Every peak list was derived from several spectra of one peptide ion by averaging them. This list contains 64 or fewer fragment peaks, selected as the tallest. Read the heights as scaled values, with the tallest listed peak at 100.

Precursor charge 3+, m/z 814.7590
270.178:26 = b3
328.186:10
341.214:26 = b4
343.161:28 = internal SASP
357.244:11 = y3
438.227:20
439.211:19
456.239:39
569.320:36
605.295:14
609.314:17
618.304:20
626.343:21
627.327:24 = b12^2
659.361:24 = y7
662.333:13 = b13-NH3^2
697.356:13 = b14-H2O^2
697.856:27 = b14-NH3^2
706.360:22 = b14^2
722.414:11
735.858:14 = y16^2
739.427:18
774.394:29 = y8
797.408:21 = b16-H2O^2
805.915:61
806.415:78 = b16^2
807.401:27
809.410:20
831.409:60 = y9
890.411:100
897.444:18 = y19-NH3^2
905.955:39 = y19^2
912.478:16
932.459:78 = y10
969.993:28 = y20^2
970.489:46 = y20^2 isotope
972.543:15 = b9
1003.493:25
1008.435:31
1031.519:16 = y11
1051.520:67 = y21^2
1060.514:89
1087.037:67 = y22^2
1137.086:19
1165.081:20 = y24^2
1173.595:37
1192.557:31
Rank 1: LGVAYQQLVHGSSAVTGDGSASPLK
Conf.: 0.99
Close rivals: none found
PTMs: none; Calculated mass: 2441.2551 Da; Matched intensity: 54%; Residues the ladder does not order: G2-V3, Q7-V9, H10-S12, S13-A14, G19-S22, P23-K25

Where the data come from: Material from Zea mays was analysed. The spectra were recorded with CID fragmentation.